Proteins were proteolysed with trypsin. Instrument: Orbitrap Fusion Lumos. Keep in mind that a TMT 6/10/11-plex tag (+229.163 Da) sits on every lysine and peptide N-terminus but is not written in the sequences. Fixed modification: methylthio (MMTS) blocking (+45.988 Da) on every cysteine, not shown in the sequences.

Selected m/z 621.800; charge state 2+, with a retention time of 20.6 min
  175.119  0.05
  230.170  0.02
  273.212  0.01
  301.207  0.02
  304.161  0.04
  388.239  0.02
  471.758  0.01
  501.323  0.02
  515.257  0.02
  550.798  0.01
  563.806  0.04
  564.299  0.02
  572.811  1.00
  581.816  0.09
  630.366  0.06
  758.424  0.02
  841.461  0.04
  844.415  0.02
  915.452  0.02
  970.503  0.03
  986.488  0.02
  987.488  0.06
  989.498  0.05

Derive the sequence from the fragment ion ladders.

At charge 2+, a precursor m/z of 621.800 gives a neutral mass of 1241.585 Da.

With a proton (1.007) as the starting point, the b ladder from the N-terminus reads:
b1 301.207: +300.200 = A with the terminal +229.16
b2 388.239: +87.032 = S
b3 501.323: +113.084 = L/I
b4 630.366: +129.043 = E
b5 758.424: +128.058 = Q
MH+ less water exceeds the last b ion by 466.16, corresponding to a gap, not read here

The steps fix ASLEQ{466.16}, where a mass stands for residues that they leave open. Leu and Ile weigh the same, so both are written L.

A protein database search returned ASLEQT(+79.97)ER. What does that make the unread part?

- T(+79.97)ER: calculated 466.158, observed 466.16
Its calculated mass is 1241.586 Da, and the precursor gives 1241.585.

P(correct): 99%
Fragment matches: p-H3PO4++ 572.811 | b4 630.366 | y1 175.119 | b6-H3PO4 841.461 | y2 304.161 | b7-H3PO4 970.503 | b3 501.323 | y4-H3PO4 515.257 | tag ion 230.170 | b5 758.424 | y7-H3PO4 844.415 | b1 301.207 | b2 388.239 | a1 273.212